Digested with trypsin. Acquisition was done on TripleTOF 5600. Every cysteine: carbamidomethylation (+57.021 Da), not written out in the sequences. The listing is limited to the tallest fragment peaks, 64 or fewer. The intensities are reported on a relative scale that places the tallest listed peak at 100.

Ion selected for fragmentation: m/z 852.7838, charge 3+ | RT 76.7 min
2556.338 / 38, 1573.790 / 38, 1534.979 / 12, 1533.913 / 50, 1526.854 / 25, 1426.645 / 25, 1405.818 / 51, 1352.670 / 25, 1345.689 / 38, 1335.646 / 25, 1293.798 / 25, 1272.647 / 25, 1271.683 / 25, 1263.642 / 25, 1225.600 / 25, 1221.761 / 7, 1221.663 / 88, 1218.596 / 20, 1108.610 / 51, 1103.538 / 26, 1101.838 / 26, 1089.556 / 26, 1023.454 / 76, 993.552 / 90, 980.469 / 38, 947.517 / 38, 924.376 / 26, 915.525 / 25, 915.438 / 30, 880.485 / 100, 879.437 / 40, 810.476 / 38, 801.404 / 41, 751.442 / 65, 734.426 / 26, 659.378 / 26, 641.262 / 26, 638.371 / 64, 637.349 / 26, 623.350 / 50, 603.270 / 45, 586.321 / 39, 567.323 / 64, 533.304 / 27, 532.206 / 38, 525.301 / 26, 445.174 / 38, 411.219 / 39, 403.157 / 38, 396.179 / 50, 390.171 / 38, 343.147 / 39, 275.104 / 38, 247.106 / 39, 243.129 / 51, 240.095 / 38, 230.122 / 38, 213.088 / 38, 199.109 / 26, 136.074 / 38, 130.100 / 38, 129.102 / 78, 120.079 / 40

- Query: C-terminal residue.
  Lysine (K)

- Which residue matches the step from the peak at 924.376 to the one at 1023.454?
  Taking the difference yields 99.078, in agreement with valine (V), residue mass 99.068.

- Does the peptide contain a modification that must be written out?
  Yes; oxidation on M6.

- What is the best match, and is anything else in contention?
  EYQELM(+15.99)NVKLALDIEIATYRK (99%)

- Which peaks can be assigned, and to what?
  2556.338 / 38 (prec), 1573.790 / 38 (?), 1534.979 / 12 (?), 1533.913 / 50 (y_13), 1526.854 / 25 (?), 1426.645 / 25 (?), 1405.818 / 51 (y_12), 1352.670 / 25 (?), 1345.689 / 38 (?), 1335.646 / 25 (b_11), 1293.798 / 25 (?), 1272.647 / 25 (?), 1271.683 / 25 (?), 1263.642 / 25 (?), 1225.600 / 25 (?), 1221.761 / 7 (?), 1221.663 / 88 (y_10), 1218.596 / 20 (?), 1108.610 / 51 (y_9), 1103.538 / 26 (?), 1101.838 / 26 (?), 1089.556 / 26 (?), 1023.454 / 76 (b_8), 993.552 / 90 (?), 980.469 / 38 (?), 947.517 / 38 (y_16^2), 924.376 / 26 (b_7), 915.525 / 25 (y_16-64^2), 915.438 / 30 (?), 880.485 / 100 (y_7), 879.437 / 40 (?), 810.476 / 38 (?), 801.404 / 41 (?), 751.442 / 65 (y_6), 734.426 / 26 (y_6-17), 659.378 / 26 (?), 641.262 / 26 (?), 638.371 / 64 (y_5), 637.349 / 26 (?), 623.350 / 50 (?), 603.270 / 45 (?), 586.321 / 39 (?), 567.323 / 64 (y_4), 533.304 / 27 (?), 532.206 / 38 (b_4-18), 525.301 / 26 (?), 445.174 / 38 (?), 411.219 / 39 (?), 403.157 / 38 (b_3-18), 396.179 / 50 (?), 390.171 / 38 (internal-ELM(+15.99)), 343.147 / 39 (?), 275.104 / 38 (b_2-18), 247.106 / 39 (?), 243.129 / 51 (?), 240.095 / 38 (?), 230.122 / 38 (?), 213.088 / 38 (?), 199.109 / 26 (?), 136.074 / 38 (immonium Y), 130.100 / 38 (?), 129.102 / 78 (y_1-18), 120.079 / 40 (?)